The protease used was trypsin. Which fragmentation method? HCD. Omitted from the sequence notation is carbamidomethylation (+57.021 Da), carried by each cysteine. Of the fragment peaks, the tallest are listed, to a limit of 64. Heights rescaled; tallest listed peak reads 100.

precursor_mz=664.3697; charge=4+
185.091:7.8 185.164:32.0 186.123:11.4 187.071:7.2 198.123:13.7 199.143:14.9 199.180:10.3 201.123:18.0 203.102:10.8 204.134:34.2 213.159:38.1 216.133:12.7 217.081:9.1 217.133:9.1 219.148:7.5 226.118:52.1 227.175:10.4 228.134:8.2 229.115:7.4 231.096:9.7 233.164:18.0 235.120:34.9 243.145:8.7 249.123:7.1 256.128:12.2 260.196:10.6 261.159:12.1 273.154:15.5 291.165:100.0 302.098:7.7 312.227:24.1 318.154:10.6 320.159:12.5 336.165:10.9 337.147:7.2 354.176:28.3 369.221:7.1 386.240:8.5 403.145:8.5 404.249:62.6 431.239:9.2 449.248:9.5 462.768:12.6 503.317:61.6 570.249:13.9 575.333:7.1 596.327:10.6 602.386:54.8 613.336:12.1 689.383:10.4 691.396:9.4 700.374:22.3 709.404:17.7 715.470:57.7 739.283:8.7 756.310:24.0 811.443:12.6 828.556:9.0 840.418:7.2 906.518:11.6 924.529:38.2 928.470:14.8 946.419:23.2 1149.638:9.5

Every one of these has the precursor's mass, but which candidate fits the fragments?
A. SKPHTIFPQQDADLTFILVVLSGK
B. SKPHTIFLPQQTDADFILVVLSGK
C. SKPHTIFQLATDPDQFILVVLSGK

B: SKPHTIFLPQQTDADFILVVLSGK. b and y ions matched in the spectrum: 10 for A, 14 for B and 10 for C.

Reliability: confident, 99%
Peak annotations:
m/z 291.165: y3
m/z 404.249: y4
m/z 503.317: y5
m/z 715.470: y7
m/z 602.386: y6
m/z 226.118: internal PQ
m/z 924.529: b8
m/z 213.159: internal LV
m/z 235.120: internal PH
m/z 204.134: y2
m/z 185.164: internal LV-CO
m/z 354.176: internal PQQ
m/z 312.227: internal LVV
m/z 201.123: internal LS
m/z 233.164: internal IF-CO
m/z 709.404: internal PHTIFL
m/z 273.154: y3-H2O
m/z 199.143: internal VV
m/z 570.249: internal PQQTD
m/z 198.123: b2-H2O
m/z 216.133: b2
m/z 811.443: b7
m/z 462.768: b8++
m/z 261.159: internal IF
m/z 906.518: b8-H2O
m/z 186.123: y2-H2O
m/z 336.165: internal PHT
m/z 318.154: internal PHT-H2O
m/z 227.175: internal IL
m/z 689.383: y13++
m/z 199.180: internal IL-CO
m/z 449.248: internal PHTI
m/z 1149.638: b10
m/z 217.081: internal TD
m/z 828.556: y8
m/z 386.240: y4-H2O
m/z 403.145: internal TDAD
m/z 302.098: internal DAD
m/z 187.071: internal DA
m/z 840.418: b15++